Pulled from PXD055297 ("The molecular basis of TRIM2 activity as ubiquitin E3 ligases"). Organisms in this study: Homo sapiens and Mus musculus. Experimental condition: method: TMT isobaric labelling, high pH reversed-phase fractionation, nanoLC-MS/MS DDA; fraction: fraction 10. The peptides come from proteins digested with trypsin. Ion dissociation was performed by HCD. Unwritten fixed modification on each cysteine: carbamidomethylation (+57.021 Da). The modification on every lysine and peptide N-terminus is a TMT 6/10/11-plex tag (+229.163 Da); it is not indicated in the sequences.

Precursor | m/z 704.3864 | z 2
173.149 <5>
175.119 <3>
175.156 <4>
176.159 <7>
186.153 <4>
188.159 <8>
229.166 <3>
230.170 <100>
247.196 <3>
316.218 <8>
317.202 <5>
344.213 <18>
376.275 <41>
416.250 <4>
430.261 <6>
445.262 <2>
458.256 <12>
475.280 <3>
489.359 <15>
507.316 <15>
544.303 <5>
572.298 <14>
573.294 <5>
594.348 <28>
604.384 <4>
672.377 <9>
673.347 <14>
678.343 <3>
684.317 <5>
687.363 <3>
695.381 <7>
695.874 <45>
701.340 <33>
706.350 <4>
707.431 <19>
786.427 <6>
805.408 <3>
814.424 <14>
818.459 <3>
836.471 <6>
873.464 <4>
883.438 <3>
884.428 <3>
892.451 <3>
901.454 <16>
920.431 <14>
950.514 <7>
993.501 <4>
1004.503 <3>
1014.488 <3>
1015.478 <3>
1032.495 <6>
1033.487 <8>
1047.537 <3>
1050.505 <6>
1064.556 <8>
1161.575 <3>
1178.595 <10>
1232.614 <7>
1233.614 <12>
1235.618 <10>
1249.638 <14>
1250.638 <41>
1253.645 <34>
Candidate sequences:
  NNNELSMK: 0.99
Elemental formula: C53[13C]8H104N14[15N]2O19S | Monoisotopic mass: 1406.7593 Da | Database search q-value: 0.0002 | Precursor neutral mass: 1406.758 Da | Order taken from the database: none
Peak annotations:
376.275,y_1
507.316,y_2
594.348,y_3
707.431,y_4
836.471,y_5
950.514,y_6
1064.556,y_7
344.213,b_1
458.256,b_2
572.298,b_3
701.340,b_4
814.424,b_5
901.454,b_6
1032.495,b_7
818.459,y_5-H2O
1047.537,y_7-NH3
684.317,b_4-NH3
883.438,b_6-H2O
884.428,b_6-NH3
1014.488,b_7-H2O
1015.478,b_7-NH3
316.218,a_1
430.261,a_2
544.303,a_3
673.347,a_4
786.427,a_5
873.464,a_6
1004.503,a_7
695.381,precursor-H2O++
695.874,precursor-NH3++
230.170,tag ion